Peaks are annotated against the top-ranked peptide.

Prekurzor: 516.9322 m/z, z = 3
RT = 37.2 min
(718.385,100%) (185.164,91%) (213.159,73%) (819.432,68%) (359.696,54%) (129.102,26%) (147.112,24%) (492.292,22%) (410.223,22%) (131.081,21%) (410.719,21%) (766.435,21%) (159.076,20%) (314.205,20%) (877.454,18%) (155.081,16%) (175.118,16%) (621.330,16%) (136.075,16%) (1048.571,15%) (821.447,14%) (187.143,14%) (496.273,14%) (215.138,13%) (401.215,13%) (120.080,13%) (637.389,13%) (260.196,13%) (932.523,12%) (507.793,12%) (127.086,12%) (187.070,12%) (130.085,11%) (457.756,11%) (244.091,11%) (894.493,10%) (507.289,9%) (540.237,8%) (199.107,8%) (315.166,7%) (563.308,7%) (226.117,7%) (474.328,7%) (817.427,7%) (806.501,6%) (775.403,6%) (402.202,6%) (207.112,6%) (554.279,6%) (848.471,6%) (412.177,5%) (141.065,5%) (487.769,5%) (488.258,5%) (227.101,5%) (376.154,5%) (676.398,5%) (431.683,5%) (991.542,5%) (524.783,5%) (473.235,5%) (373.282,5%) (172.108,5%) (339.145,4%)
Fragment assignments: y1-H2O at 129.10; y1-NH3 at 130.09; a2 at 131.08; Y immonium at 136.08; b2-H2O at 141.07; y1 at 147.11; b2 at 159.08; y3++ at 187.14; GEG internal at 244.09; y2 at 260.20; y3 at 373.28; y4 at 474.33; y8-NH3++ at 487.77; y8++ at 496.27; y9++ at 524.78; b7-H2O at 540.24; y5 at 637.39; y6 at 766.44; y7-NH3 at 877.45; y7 at 894.49; y8 at 991.54; y9 at 1048.57
Sequences that fit:
#1 ASGEGVGPQEYTLIK	90%
Error: -5.4 ppm | Bonds covered: 10 of 14 | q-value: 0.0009 | Protein match: Leucine--tRNA ligase (lars-1, Q09996) | Species: Caenorhabditis elegans | Precursor neutral mass: 1547.775 Da

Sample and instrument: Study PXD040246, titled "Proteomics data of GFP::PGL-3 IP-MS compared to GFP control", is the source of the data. The specimen is from Caenorhabditis elegans. The sample: material: embryos; treatment: heat stress (26 °C); extract: GFP-Trap immunoprecipitation. For digestion, trypsin was used. Acquisition details: instrument Orbitrap Exploris 480, fragmentation HCD.